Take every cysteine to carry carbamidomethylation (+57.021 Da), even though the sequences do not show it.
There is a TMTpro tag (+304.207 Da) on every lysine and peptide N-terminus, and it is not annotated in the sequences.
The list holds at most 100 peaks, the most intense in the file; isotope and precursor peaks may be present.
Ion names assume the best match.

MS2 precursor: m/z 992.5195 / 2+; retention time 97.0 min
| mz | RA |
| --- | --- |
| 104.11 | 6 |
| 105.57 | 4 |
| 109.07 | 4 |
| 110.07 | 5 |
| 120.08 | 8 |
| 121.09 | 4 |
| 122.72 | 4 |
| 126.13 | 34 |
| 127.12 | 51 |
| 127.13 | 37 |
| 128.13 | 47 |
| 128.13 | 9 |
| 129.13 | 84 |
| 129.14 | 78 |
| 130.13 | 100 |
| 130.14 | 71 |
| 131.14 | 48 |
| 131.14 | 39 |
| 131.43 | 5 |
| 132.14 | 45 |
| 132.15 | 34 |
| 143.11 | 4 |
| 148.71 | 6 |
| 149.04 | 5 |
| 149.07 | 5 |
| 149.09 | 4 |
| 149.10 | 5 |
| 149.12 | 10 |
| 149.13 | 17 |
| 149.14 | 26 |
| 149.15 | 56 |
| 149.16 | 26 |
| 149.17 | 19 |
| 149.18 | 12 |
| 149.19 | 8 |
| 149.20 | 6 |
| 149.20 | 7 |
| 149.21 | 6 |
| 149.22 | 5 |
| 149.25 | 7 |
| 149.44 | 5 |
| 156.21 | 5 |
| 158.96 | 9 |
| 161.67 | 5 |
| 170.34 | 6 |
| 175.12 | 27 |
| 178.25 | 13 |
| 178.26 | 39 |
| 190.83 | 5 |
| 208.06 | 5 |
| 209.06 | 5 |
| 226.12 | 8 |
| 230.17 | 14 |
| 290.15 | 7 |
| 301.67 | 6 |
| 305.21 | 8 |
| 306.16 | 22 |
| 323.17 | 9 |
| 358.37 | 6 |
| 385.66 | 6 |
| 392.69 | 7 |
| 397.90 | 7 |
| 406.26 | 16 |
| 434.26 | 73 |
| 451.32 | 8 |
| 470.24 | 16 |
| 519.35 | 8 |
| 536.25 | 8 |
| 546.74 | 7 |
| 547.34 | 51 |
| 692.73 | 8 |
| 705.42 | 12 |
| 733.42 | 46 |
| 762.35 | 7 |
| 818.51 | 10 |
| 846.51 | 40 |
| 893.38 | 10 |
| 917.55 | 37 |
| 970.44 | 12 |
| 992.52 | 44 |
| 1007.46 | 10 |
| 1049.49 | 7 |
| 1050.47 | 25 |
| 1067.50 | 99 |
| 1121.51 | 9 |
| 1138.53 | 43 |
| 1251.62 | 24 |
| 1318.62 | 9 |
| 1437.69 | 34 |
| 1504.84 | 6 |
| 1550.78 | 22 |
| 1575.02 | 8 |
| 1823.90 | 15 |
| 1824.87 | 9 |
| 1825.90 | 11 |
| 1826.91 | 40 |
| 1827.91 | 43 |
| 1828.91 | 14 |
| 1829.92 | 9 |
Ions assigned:
- y1 +R, 175.12
- y2 +M, 306.16
- y7, 970.44
- y8 +P, 1067.50
- y9 +A, 1138.53
- y10 +L, 1251.62
- y11 +W, 1437.69
- y12 +I, 1550.78
- b1 +E, 434.26
- b2 +I, 547.34
- b3 +W, 733.42
- b4 +L, 846.51
- b5 +A, 917.55
- y8-H2O, 1049.49
- y8-NH3, 1050.47
- y9-NH3, 1121.51
- a1, 406.26
- a2, 519.35
- a3, 705.42
- a4, 818.51
- p++, 992.52
- PQ internal, 226.12
- PPQ internal, 323.17
- PPQF internal, 470.24
- PQFY internal, 536.25
- PPQFYE internal, 762.35
- F immonium, 120.08
- cleaved tag, 305.21
- tag reporter, 126.13
- tag reporter, 127.12
- tag reporter, 127.13
- tag reporter, 128.13
- tag reporter, 128.13
- tag reporter, 129.13
- tag reporter, 129.14
- tag reporter, 130.13
- tag reporter, 130.14
- tag reporter, 131.14
- tag reporter, 131.14
- tag reporter, 132.14
- tag reporter, 132.15
Suggested sequence: EIWLAPPQFYEMR
Confidence in the match: 99%
Next best: -
Modified residues: only the fixed ones | Calculated mass: 1983.0249 Da | Bond coverage: 8 of 12 | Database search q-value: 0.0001 | Organism: Mus musculus | Measured neutral mass: 1983.024 Da

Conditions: This one is from Mus musculus. Conditions of this sample: material: heart. The protease here was trypsin. MS instrument: Orbitrap Fusion Lumos | fragmentation: HCD.